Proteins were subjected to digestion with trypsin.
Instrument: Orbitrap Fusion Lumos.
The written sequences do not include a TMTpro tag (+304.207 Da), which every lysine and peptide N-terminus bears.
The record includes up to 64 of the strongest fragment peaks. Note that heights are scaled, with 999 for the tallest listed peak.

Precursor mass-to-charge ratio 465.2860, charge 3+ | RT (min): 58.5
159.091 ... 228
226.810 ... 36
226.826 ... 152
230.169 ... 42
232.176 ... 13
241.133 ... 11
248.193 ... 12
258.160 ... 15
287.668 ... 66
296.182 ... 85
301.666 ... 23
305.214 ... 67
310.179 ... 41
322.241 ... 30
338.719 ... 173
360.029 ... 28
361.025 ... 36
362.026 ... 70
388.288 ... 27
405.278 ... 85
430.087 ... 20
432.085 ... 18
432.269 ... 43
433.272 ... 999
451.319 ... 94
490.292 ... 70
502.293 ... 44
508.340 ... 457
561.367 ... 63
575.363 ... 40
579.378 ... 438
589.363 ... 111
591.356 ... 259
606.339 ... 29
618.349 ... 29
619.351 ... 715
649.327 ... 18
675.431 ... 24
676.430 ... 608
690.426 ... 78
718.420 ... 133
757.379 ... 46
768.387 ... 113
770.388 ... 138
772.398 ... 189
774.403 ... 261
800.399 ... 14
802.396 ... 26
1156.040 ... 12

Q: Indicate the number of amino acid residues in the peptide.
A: The peptide has 7 residues.

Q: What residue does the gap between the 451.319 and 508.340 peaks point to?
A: Taking the difference yields 57.021, in agreement with glycine (G), residue mass 57.021.

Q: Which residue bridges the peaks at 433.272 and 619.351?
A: Observed difference: 186.079. Matching residue: tryptophan (W). Residue mass: 186.079.

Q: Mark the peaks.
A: y1 at 451.319, y2 at 508.340, y3 at 579.378, y4 at 676.430, y4²⁺ at 338.719, b1 at 433.272, b2 at 619.351, b3 at 718.420, y3-H2O at 561.367, a1 at 405.278, a2 at 591.356, a3 at 690.426, immonium W at 159.091, tag ion at 305.214

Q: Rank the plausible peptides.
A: QWVPAGK (99%)

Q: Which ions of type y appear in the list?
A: y1, y2, y3 and y4.

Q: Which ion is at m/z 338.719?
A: At m/z 338.719 the ion is y4²⁺, which denotes the last 4 residues (PAGK), charge 2+.